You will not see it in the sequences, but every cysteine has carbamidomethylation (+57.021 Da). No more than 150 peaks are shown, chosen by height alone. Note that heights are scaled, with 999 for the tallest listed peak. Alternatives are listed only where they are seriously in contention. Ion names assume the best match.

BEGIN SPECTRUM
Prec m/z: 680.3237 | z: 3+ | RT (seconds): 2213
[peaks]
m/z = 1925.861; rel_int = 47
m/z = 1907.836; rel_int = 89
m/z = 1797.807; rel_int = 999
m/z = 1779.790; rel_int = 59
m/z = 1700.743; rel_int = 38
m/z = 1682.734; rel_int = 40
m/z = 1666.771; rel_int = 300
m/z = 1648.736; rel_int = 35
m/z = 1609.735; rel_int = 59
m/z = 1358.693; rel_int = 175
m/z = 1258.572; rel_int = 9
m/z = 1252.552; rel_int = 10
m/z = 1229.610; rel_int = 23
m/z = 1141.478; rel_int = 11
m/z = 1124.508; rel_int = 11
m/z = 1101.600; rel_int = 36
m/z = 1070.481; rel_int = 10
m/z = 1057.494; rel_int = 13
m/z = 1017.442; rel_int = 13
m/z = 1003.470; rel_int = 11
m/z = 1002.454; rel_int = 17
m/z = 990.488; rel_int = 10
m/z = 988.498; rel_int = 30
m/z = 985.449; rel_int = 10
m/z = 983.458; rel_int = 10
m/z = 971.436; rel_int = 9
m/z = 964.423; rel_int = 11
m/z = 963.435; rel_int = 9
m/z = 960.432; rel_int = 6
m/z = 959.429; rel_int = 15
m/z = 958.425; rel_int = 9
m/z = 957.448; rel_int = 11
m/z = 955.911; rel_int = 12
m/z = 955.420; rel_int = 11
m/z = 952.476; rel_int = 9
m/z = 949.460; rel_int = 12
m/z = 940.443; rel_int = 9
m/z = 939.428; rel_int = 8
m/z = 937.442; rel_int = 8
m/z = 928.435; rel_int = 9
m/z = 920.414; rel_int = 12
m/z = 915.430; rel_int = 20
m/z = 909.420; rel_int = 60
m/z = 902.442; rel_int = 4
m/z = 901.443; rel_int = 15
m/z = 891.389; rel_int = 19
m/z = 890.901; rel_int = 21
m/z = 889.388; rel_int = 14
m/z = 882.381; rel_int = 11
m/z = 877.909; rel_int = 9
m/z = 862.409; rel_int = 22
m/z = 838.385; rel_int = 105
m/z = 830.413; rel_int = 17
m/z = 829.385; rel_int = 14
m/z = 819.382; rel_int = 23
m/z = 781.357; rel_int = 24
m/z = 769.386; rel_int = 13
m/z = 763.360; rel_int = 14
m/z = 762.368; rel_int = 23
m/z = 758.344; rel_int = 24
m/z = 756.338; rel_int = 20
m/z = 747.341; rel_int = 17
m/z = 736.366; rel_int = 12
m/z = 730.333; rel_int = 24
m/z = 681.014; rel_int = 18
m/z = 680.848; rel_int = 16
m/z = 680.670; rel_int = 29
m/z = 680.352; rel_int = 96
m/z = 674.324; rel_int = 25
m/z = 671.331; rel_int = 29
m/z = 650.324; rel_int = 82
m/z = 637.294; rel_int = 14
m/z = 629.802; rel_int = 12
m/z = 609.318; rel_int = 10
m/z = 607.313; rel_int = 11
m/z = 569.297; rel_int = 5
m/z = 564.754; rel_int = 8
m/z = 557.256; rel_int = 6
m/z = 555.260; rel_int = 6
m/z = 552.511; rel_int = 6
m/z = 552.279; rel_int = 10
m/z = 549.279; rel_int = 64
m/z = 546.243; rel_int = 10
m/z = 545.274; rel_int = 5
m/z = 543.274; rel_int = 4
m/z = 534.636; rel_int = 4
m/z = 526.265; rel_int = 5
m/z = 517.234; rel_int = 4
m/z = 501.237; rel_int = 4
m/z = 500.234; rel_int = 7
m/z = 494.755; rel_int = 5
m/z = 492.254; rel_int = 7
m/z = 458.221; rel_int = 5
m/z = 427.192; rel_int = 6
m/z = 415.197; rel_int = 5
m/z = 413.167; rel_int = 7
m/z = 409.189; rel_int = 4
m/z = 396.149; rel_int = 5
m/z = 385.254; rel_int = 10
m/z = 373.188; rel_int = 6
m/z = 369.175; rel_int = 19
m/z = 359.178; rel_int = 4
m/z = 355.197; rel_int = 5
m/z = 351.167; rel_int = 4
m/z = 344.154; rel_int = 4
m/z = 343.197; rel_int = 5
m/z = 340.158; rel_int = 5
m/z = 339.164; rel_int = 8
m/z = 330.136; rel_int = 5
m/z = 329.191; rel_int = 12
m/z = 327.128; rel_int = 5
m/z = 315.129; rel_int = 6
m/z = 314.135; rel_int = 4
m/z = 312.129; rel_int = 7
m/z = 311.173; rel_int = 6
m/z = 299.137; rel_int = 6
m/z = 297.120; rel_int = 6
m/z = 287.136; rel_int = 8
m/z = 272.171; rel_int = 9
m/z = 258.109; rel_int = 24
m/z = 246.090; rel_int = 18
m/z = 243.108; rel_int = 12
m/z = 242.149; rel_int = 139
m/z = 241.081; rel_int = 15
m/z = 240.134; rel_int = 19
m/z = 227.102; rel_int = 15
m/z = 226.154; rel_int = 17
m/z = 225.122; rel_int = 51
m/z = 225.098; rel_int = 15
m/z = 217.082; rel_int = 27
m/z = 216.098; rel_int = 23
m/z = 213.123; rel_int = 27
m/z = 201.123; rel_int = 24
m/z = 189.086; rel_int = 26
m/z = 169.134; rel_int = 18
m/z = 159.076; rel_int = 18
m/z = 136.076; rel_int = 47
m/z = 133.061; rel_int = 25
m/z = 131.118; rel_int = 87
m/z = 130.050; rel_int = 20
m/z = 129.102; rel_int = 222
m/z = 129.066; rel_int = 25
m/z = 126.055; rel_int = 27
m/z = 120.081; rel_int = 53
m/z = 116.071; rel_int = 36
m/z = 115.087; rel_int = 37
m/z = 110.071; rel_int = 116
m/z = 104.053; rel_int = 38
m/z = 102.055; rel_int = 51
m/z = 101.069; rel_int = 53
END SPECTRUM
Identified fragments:
116.071	y1
272.171	y2
329.191	y3
492.254	y4
549.279	y5
650.324	y6
781.357	y7
838.385	y8
909.420	y9
1124.508	y11
1252.552	y13
1609.735	y16
1666.771	y17
1797.807	y18
1925.861	y19
963.435	y19(2+)
242.149	b2
373.188	b3
517.234	b5
915.430	b9
458.221	b9(2+)
1258.572	b13
629.802	b13(2+)
763.360	y7-H2O
1648.736	y17-H2O
1779.790	y18-H2O
890.901	y18-NH3(2+)
1907.836	y19-H2O
225.122	b2-NH3
769.386	b7-H2O
985.449	b10-NH3
557.256	b11-NH3(2+)
674.324	precursor-H2O(3+)
129.066	internal GA
159.076	internal AS
216.098	internal SQ
287.136	internal ASQ
344.154	internal GASQ
104.053	immonium M
136.076	immonium Y
Sequences that fit:
1. LQMGSNRGASQAGMTGYGRP 99%
Modified residues: none | Theoretical neutral mass: 2037.9473 Da | Precursor error: +1.0 ppm | Share of listed intensity explained: 53% | Protein's organism: Mus musculus | Neutral mass: 2037.949 Da | Residues the ladder does not order: N6-R7, G8-A9, S10-Q11

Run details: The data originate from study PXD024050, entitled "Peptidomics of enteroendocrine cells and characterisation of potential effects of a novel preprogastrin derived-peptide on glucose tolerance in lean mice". The analysed material came from Mus musculus. Digestion: none; peptides measured without protease treatment. The data come from Q Exactive.